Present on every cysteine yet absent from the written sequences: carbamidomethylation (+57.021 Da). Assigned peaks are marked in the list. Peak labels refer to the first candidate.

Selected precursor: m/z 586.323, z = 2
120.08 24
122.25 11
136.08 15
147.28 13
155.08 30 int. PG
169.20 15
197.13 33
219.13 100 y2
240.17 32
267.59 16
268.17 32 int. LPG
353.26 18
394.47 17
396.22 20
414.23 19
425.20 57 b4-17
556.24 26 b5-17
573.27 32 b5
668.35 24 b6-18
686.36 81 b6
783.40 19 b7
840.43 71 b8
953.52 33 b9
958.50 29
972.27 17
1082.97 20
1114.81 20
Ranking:
#1 QIAEMLPGILS [almost certain, 99%]
Monoisotopic mass: 1170.6318 Da | Matched intensity: 61% | Bond coverage: 5 of 10 | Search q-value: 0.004 | Termini: one end was not made by the enzyme | Order not shown by the fragments: Q1-M5, L10-S11

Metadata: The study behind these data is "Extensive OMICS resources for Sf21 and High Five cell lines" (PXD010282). Organisms in this study: Spodoptera frugiperda and Trichoplusia ni. Conditions of this sample: strain: High Five; material: cells; extract: tryptic peptides, high pH reversed-phase prefractionated; method: MaxQuant Andromeda peak list, HCD FTMS. Digestion: trypsin. Charge deconvolution was applied to those fragments whose charge was readable.